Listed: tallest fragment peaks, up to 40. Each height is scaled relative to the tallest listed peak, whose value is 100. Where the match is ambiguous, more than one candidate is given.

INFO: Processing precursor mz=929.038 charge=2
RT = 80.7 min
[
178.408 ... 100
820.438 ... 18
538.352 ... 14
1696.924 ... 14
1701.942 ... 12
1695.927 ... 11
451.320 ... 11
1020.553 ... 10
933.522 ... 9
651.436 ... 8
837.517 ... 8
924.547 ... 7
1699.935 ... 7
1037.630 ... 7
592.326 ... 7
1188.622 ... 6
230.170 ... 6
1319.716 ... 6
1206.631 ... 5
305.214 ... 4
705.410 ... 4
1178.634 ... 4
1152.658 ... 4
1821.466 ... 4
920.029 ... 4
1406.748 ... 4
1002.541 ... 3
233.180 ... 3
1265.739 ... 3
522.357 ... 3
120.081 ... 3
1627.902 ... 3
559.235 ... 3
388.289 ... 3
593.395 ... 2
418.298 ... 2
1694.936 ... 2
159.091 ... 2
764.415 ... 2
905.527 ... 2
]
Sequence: [+304.2071]-GTELDLSWISK[+304.2071] (0.99)
Mods: a TMTpro tag on the N-terminus and a TMTpro tag on K11
Calculated mass: 1856.0541 Da
Share of listed intensity explained: 46%
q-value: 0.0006
Species: Homo sapiens
Observed mass: 1856.061 Da
Peak assignments: y1 (451.320); y2 (538.352); y3 (651.436); y4 (837.517); y5 (924.547); y6 (1037.630); y7 (1152.658); y8 (1265.739); b3 (592.326); b4 (705.410); b5 (820.438); b6 (933.522); b7 (1020.553); b8 (1206.631); b9 (1319.716); b10 (1406.748); b7-H2O (1002.541); b8-H2O (1188.622); a6 (905.527); a8 (1178.634); precursor-H2O++ (920.029); imm W (159.091); tag ion (305.214)

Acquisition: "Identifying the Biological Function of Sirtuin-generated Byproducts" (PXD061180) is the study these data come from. Organism: Homo sapiens. Recorded for this sample: strain: HCT116; material: cell lysate; extract: soluble fraction after 48-58 °C heat gradient; multiplexed treatments: water control, O-acetyl-ADP-ribose, ADP-ribose, nicotinamide, NAD, AMP (1 mM each). Enzymatic digestion was performed using trypsin. Instrument: Orbitrap Fusion Lumos (fragmentation by HCD).